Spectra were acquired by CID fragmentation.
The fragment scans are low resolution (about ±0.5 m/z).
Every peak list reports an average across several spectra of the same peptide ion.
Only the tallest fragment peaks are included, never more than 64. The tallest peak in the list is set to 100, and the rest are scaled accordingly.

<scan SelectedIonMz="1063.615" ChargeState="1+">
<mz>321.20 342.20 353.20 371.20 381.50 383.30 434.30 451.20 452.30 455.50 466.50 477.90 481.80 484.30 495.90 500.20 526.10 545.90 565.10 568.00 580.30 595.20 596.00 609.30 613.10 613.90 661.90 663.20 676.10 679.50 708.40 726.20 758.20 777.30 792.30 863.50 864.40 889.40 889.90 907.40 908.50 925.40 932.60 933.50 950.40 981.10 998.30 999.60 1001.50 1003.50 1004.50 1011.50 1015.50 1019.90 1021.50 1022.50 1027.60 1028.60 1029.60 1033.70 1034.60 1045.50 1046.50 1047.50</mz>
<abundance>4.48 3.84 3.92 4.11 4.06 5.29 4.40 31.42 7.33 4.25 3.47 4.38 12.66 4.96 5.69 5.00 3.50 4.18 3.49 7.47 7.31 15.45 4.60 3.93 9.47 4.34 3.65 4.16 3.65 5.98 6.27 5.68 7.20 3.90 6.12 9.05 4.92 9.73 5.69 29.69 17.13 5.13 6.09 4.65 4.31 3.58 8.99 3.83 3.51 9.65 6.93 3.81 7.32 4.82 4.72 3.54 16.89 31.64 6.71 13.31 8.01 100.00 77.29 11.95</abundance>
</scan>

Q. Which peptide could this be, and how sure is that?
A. LSALVEIYR
Probability correct: 99%

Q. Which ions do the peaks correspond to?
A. y3 +IYR (451.20) | y7 (863.50) | b8 (889.40) | b6-H2O (595.20) | precursor-H2O (1045.50) | y3 isotope (452.30) | y7 isotope (864.40)

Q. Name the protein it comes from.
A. DNA-directed RNA polymerase subunit beta (rpoB, P0A8V2), residues 360 to 368.